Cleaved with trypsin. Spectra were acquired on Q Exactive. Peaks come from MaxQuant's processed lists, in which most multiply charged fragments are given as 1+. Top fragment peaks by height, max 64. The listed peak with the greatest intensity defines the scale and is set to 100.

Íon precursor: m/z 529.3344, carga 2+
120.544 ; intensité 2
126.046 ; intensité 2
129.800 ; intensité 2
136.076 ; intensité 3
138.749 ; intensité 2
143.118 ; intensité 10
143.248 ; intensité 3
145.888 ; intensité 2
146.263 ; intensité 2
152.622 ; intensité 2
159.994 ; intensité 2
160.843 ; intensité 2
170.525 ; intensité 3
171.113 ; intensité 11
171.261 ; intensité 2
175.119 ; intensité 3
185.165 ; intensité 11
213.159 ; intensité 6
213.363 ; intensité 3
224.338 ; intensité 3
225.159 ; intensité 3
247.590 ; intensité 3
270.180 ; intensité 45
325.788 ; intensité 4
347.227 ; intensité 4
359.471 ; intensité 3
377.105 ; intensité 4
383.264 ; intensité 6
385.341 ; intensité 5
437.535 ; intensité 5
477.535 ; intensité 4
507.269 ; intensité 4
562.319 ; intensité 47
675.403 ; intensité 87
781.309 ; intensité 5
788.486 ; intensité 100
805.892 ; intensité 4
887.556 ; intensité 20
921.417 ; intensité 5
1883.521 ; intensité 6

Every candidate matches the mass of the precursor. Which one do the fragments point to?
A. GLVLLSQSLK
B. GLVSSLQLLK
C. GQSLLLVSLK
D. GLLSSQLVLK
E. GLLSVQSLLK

The answer is A. The matched b and y ions number 8 for A, 4 for B, 1 for C, 2 for D and 2 for E.

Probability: 99%
Explained peaks:
* 347.227 = y3
* 562.319 = y5
* 675.403 = y6
* 788.486 = y7
* 887.556 = y8
* 171.113 = b2
* 270.180 = b3
* 383.264 = b4
* 143.118 = a2
* 185.165 = int LV-CO
* 213.159 = int LV